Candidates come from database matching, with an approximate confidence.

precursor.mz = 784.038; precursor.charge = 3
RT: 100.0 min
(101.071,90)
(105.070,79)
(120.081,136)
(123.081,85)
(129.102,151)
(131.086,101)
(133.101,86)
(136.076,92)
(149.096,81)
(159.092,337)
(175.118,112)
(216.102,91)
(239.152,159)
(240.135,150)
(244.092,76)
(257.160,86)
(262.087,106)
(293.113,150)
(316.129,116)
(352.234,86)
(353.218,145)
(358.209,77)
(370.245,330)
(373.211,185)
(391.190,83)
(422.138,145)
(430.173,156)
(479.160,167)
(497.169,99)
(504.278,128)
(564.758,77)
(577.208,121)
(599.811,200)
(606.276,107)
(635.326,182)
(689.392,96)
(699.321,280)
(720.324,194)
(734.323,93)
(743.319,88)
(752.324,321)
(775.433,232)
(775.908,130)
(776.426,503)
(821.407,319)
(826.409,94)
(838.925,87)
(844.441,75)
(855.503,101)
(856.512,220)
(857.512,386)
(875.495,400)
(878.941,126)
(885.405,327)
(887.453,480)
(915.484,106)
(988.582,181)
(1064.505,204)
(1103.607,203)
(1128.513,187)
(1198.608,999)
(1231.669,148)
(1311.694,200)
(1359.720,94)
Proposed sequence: WENM[Oxidation]PSTEQQDIVSK[Carbamidomethyl]LSER
Probability correct: 90%
Not ruled out: nothing close
Modifications: oxidation on M4 and carbamidomethylation on K15
Monoisotopic mass: 2349.0907 Da
Backbone bonds with an ion: 14 of 18
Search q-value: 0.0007
Species: Saccharomyces cerevisiae
Residues the ladder does not order: W1-E2, S6-E8, S17-E18
Labelled peaks: y6 at 776.426; y15²⁺ at 887.453; y7 at 875.495; Imm-W at 159.092; y9 at 1103.607; y8 at 988.582; b3 at 430.173; y10 at 1231.669; y4 at 504.278; y15-NH3²⁺ at 878.941; b4 at 577.208; b2 at 316.129; y1 at 175.118; y5 at 689.392; y11 at 1359.720; Imm-Q at 101.071; y14²⁺ at 838.925; y3 at 391.190

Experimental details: The sample analysed here came from Saccharomyces cerevisiae. Digestion protease: trypsin. Spectrometer: Orbitrap Exploris 480.